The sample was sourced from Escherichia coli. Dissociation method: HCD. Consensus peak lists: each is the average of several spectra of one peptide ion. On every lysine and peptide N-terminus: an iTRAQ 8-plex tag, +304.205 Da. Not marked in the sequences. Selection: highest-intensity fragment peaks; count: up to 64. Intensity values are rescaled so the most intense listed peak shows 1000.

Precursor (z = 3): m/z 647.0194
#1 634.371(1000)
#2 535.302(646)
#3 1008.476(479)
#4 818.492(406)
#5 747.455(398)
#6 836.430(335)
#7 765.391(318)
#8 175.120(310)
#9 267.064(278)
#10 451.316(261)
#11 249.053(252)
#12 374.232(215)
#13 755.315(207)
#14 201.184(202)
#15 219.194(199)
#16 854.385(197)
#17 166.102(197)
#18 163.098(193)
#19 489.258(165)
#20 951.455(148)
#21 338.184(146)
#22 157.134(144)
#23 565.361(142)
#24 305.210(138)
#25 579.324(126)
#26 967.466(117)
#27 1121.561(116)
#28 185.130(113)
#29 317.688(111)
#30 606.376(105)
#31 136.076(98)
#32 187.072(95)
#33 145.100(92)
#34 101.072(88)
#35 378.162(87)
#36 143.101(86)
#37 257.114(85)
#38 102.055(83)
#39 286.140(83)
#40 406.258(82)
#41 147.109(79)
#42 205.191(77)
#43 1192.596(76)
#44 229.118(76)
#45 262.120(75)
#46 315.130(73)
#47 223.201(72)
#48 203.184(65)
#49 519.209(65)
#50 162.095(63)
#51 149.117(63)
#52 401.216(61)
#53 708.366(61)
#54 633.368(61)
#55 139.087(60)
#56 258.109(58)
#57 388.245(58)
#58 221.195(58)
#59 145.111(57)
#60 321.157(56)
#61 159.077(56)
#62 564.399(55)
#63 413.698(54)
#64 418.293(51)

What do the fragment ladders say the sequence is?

The precursor ion (m/z 647.0194, charge 3+) has a neutral mass of 1938.036 Da.

With water plus a proton (19.018) as the starting point, the y ladder from the C-terminus reads:
y1 175.120: +156.102 = R
y2 338.184: +163.064 = Y
y4 579.324: +241.140 = possibly L/I + Q (order not shown)
y5 708.366: +129.042 = E
y6 765.391: +57.025 = G
y7 836.430: +71.039 = A
y8 951.455: +115.025 = D
y9 1008.476: +57.021 = G
y10 1121.561: +113.085 = L/I
y11 1192.596: +71.035 = A
From: last y ion; to: whole peptide (MH+); difference: 746.45 = a gap that this step does not resolve

b series, read from the N-terminus, beginning at a proton (1.007):
b1 406.258: +405.251 = T with the terminal +304.21
b2 535.302: +129.044 = E
b3 634.371: +99.069 = V
b4 747.455: +113.084 = L/I
b5 818.492: +71.037 = A

These steps get as far as TEVLALGDAGE[241.140 Da]YR, leaving the gaps open. L = Leu or Ile.

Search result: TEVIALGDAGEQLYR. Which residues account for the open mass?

241.140 Da is QL, whose residues add up to 241.143.
Its calculated mass is 1938.037 Da, and the precursor gives 1938.036.

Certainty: 99%
Annotation: 101.072 [imm. Q], 102.055 [imm. E], 136.076 [imm. Y], 157.134 [internal IA-CO], 159.077 [internal DA-CO], 175.120 [y1], 185.130 [internal IA], 187.072 [internal DA], 229.118 [internal EV], 258.109 [internal EQ], 286.140 [internal LGD], 305.210 [whole tag], 315.130 [internal GEQ], 321.157 [y2-NH3], 338.184 [y2], 406.258 [b1], 535.302 [b2], 579.324 [y4], 606.376 [a3], 634.371 [b3], 708.366 [y5], 747.455 [b4], 765.391 [y6], 818.492 [b5], 836.430 [y7], 951.455 [y8], 1008.476 [y9], 1121.561 [y10], 1192.596 [y11]